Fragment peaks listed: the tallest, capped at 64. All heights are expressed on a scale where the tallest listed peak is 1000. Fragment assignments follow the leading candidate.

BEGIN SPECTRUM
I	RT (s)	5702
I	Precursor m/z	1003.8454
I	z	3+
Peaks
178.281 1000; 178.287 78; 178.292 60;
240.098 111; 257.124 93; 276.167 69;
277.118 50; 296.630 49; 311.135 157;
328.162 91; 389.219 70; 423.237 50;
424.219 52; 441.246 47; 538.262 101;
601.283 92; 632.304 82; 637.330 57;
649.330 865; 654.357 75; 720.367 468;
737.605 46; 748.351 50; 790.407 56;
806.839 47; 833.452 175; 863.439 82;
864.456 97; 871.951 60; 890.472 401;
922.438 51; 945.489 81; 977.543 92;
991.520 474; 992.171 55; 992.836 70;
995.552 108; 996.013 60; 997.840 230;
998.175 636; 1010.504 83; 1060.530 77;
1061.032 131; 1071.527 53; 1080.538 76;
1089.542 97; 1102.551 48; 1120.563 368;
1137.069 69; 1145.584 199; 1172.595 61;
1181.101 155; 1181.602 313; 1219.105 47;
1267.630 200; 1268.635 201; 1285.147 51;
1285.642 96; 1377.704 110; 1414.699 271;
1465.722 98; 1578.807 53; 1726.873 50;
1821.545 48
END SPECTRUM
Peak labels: 240.098 (b2-NH3); 257.124 (b2); 276.167 (y2); 277.118 (FE internal); 311.135 (b3-NH3); 328.162 (b3); 423.237 (b4-H2O); 424.219 (b4-NH3); 441.246 (b4); 538.262 (b6-NH3); 632.304 (y5-NH3); 637.330 (b7-NH3); 649.330 (y5); 654.357 (b7); 720.367 (y6); 833.452 (y7); 863.439 (b16-NH3 2+); 864.456 (b9-H2O); 871.951 (b16 2+); 890.472 (y8); 945.489 (b17 2+); 977.543 (b10-H2O); 991.520 (y9); 995.552 (b10); 997.840 (precursor-H2O 3+); 998.175 (precursor-NH3 3+); 1060.530 (b19 2+); 1061.032 (b19 2+ 13C); 1080.538 (b20-NH3 2+); 1102.551 (y10-H2O); 1120.563 (y10); 1137.069 (b21-NH3 2+); 1145.584 (b21 2+); 1172.595 (b22-NH3 2+); 1181.101 (b22 2+); 1181.602 (b22 2+ 13C); 1267.630 (y11); 1268.635 (y11 13C); 1285.147 (y23 2+); 1285.642 (y23 2+ 13C); 1414.699 (y12); 1465.722 (b14-NH3); 1578.807 (b15-NH3)
Proposed peptides:
* QQALGGVDLIKDDEIFFETGLAPFETR (prob. 99%)
Elemental formula: C136H209N33O44
Theoretical neutral mass: 3008.5131 Da
Error: +0.4 ppm
From protein: 2,3-diketo-5-methylthiopentyl-1-phosphate enolase (mtnW, O31666)
Protein positions: 157-183
Protein's organism: Bacillus subtilis
Observed mass: 3008.514 Da

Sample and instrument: The analysed material came from Bacillus subtilis subsp. subtilis str. 168. The peptides result from digestion with trypsin. The instrument in this experiment was Orbitrap Fusion Lumos.